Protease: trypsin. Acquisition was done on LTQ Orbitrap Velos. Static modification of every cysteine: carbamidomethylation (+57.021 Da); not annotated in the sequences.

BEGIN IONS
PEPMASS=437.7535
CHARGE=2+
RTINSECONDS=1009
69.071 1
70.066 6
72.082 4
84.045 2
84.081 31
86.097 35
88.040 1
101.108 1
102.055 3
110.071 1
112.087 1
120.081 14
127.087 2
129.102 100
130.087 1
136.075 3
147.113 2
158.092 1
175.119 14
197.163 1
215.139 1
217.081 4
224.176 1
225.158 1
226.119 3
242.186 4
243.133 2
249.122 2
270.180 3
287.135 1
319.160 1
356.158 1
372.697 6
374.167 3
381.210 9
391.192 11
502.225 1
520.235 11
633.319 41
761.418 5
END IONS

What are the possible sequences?
1. IKLESER: 0.99

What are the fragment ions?
633.319: y(5)
86.097: Imm-L/I
84.081: Imm-K-NH3
175.119: y(1)
520.235: y(4)
391.192: y(3)
381.210: y(6)(2+)
372.697: y(6)-NH3(2+)
761.418: y(6)
217.081: int(ES)
242.186: b(2)
102.055: Imm-E
374.167: y(3)-NH3
243.133: int(LE)
84.045: Imm-E-H2O
502.225: y(4)-H2O
224.176: b(2)-H2O
101.108: Imm-K
158.092: y(1)-NH3
225.158: b(2)-NH3
215.139: int(LE-CO)
112.087: Imm-R-NH3
287.135: y(2)-NH3

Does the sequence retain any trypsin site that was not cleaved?
1 skipped, after K2.

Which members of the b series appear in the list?
b2.

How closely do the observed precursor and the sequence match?
Taking 437.7533 as the calculated m/z, the error equals +0.5 ppm.

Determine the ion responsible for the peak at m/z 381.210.
That peak, m/z 381.210, is y(6)(2+): the last 6 residues (KLESER), charge 2+.